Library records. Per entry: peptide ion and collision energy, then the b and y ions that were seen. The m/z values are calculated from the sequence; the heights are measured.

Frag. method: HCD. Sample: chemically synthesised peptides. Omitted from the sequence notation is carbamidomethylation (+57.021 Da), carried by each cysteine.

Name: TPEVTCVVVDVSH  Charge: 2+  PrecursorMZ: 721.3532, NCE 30
156.077 | 70 "y1"
199.108 | 51 "b2"
243.109 | 70 "y2"
328.150 | 100 "b3"
342.177 | 19 "y3"
427.219 | 58 "b4"
457.204 | 39 "y4"
508.247 | 8 "y9++"
528.266 | 16 "b5"
556.273 | 45 "y5"
655.341 | 46 "y6"
670.829 | 57 "y12++"
754.409 | 20 "y7"
787.365 | 20 "b7"
886.434 | 15 "b8"
914.440 | 40 "y8"
1015.488 | 78 "y9"
1100.529 | 13 "b10"
1114.556 | 31 "y10"

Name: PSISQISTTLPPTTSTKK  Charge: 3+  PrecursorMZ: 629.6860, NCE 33
147.113 | 7 "y1"
185.092 | 7 "b2"
275.208 | 2 "y2"
298.176 | 4 "b3"
381.721 | 9 "y7++"
385.208 | 7 "b4"
430.248 | 61 "y8++"
463.287 | 3 "y4"
513.267 | 19 "b5"
564.335 | 2 "y5"
626.351 | 16 "b6"
665.383 | 5 "y6"
713.383 | 26 "b7"
762.436 | 34 "y7"
814.430 | 2 "b8"
859.488 | 100 "y8"
915.478 | 3 "b9"
972.572 | 5 "y9"
1073.620 | 3 "y10"
1174.668 | 2 "y11"
1261.700 | 2 "y12"

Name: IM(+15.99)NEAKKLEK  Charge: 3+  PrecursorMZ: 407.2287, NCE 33
147.113 | 100 "y1"
261.127 | 13 "b2"
276.155 | 33 "y2"
323.218 | 7 "y5++"
358.737 | 11 "y6++"
375.170 | 10 "b3"
389.239 | 37 "y3"
480.280 | 42 "y8++"
504.212 | 8 "b4"
517.334 | 45 "y4"
553.797 | 63 "y9++"
645.429 | 23 "y5"
716.466 | 42 "y6"
831.439 | 15 "b7"
845.509 | 24 "y7"
944.523 | 7 "b8"
959.552 | 7 "y8"

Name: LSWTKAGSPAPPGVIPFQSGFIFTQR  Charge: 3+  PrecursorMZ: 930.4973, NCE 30
175.119 | 5 "y1"
201.123 | 3 "b2"
303.178 | 1 "y2"
387.203 | 4 "b3"
404.225 | 5 "y3"
488.250 | 3 "b4"
542.283 | 1 "y9++"
548.793 | 4 "b11++"
551.294 | 10 "y4"
625.830 | 5 "b13++"
664.343 | 26 "y11++"
675.364 | 7 "b14++"
687.382 | 4 "b6"
720.885 | 9 "y12++"
744.404 | 3 "b7"
811.446 | 5 "y6"
831.436 | 9 "b8"
847.457 | 3 "y15++"
868.468 | 16 "y7"
895.983 | 33 "y16++"
931.502 | 29 "y17++"
955.500 | 26 "y8"
999.526 | 42 "b10"
1083.558 | 18 "y9"
1096.579 | 1 "b11"
1230.627 | 10 "y10"
1250.653 | 4 "b13"
1327.679 | 100 "y11"
1349.721 | 10 "b14"
1440.763 | 7 "y12"
1462.805 | 13 "b15"
1693.906 | 1 "y15"

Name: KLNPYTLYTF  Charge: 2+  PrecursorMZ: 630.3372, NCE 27
166.086 | 60 "y1"
242.186 | 2 "b2"
267.134 | 100 "y2"
356.229 | 17 "b3"
359.200 | 2 "b6++"
415.742 | 2 "b7++"
430.197 | 8 "y3"
497.274 | 3 "b8++"
547.798 | 23 "b9++"
616.345 | 7 "b5"
644.329 | 1 "y5"
717.393 | 19 "b6"
830.477 | 91 "b7"
904.445 | 7 "y7"
993.540 | 98 "b8"
1094.588 | 35 "b9"